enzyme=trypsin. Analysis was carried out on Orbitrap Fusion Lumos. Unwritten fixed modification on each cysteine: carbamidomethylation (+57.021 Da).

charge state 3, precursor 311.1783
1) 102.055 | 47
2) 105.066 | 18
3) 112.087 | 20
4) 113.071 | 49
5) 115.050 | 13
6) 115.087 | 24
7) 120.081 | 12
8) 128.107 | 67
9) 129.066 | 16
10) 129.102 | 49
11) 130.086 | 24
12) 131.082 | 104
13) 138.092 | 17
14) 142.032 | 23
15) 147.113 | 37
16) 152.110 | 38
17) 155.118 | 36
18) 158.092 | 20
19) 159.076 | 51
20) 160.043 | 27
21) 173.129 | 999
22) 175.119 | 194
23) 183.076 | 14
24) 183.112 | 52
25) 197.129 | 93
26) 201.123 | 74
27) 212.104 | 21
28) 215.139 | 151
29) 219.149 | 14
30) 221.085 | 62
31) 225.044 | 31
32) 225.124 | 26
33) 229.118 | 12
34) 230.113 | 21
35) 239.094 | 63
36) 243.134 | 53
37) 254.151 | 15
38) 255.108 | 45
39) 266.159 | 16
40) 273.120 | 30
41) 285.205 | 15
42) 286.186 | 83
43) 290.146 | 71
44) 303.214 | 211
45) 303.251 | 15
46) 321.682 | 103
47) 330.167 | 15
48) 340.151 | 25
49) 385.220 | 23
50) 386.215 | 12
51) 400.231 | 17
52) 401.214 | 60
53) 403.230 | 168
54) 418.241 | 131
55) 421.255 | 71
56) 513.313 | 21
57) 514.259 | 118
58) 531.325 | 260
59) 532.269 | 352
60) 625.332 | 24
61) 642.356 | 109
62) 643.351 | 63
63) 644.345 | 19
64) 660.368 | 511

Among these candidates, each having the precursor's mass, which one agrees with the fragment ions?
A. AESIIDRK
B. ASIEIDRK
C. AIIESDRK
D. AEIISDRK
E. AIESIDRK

It's B: ASIEIDRK.

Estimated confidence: very strong
Assignments: 147.113 = y1; 303.214 = y2; 152.110 = y2(2+); 418.241 = y3; 531.325 = y4; 660.368 = y5; 159.076 = b2; 129.102 = y1-18; 130.086 = y1-17; 285.205 = y2-18; 286.186 = y2-17; 400.231 = y3-18; 401.214 = y3-17; 513.313 = y4-18; 642.356 = y5-18; 321.682 = y5-18(2+); 254.151 = b3-18; 131.082 = a2; 330.167 = int. SIE; 385.220 = int. IDR; 514.259 = int. EIDR; 102.055 = imm(E); 112.087 = imm(R-17)